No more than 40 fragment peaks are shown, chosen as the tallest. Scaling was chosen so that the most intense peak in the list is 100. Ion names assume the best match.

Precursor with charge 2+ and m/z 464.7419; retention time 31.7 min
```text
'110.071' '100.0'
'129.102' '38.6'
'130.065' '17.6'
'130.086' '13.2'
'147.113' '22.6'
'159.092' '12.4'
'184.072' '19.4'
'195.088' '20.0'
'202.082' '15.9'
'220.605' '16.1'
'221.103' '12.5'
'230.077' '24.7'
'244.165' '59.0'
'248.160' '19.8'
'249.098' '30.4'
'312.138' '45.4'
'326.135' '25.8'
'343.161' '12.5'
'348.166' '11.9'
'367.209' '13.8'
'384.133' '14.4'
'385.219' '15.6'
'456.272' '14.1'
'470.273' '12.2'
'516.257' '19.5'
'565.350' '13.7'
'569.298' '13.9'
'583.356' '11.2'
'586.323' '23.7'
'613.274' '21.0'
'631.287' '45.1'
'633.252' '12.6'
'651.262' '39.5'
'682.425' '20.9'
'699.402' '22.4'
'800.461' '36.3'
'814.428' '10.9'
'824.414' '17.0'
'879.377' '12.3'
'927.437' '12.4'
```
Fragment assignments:
ion	m/z
y1	147.113
y2	244.165
y5	586.323
y6	699.402
y7	814.428
b2	230.077
b3	343.161
y1-H2O	129.102
y1-NH3	130.086
y5-NH3	569.298
b3-NH3	326.135
a2	202.082
Proposed peptide: NDLQDVPK (99%)
Chemical formula: C39H65N11O15; Calculated mass: 927.4662 Da; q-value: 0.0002; Order taken from the database: Q4-V6

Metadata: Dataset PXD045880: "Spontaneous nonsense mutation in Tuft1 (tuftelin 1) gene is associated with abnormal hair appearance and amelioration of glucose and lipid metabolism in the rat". The material is from Rattus norvegicus. Conditions of this sample: strain: BXH6 recombinant inbred; material: liver; genotype: Tuft1 nonsense mutant. The enzyme used for digestion was trypsin. The mass spectrometer used was Orbitrap Exploris 480, with HCD as the fragmentation method.